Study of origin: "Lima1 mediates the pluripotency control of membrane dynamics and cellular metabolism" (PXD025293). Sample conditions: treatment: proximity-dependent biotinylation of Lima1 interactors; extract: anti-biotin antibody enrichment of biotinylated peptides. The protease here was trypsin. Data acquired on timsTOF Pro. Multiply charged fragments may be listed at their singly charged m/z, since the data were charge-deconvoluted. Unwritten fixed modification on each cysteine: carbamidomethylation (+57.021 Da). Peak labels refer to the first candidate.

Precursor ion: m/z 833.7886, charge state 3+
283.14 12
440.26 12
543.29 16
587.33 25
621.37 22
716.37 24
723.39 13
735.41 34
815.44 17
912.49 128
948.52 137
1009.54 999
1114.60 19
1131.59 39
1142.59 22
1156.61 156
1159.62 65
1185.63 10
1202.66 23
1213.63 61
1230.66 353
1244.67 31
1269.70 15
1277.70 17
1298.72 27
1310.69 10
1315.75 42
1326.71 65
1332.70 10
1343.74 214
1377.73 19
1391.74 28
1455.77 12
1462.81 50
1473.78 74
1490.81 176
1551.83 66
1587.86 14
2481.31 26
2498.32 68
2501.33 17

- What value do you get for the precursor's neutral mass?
  2498.344 Da, i.e. (m/z − 1.00728) × 3.

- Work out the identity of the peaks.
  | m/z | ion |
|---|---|
| 1009.54 | y9 |
| 1230.66 | b12 |
| 1343.74 | b13 |
| 1490.81 | b14 |
| 1156.61 | y10 |
| 948.52 | b9 |
| 912.49 | y8 |
| 1473.78 | b14-NH3 |
| 1551.83 | y14 |
| 1326.71 | b13-NH3 |
| 1159.62 | b11 |
| 1213.63 | b12-NH3 |
| 1462.81 | a14 |
| 1315.75 | a13 |
| 735.41 | b7 |
| 587.33 | y5 |
| 716.37 | y6 |
| 1202.66 | a12 |
| 621.37 | b6 |
| 1142.59 | b11-NH3 |
| 1114.60 | b21^2+ |
| 815.44 | y7 |
| 543.29 | internal-PNALF |
| 1269.70 | y11 |
| 1587.86 | b15 |
| 440.26 | y4 |
| 283.14 | internal-PNA |

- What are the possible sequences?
  VHLTGINVNPNALFPPVEFPAPR
Posterior probability: 99%
Alternatives: n/a

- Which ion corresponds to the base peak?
  The ion observed at m/z 1009.54 is y9. It represents the last 9 residues (PPVEFPAPR), charge 1+.

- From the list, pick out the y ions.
  y4, y5, y6, y7, y8, y9, y10, y11 and y14.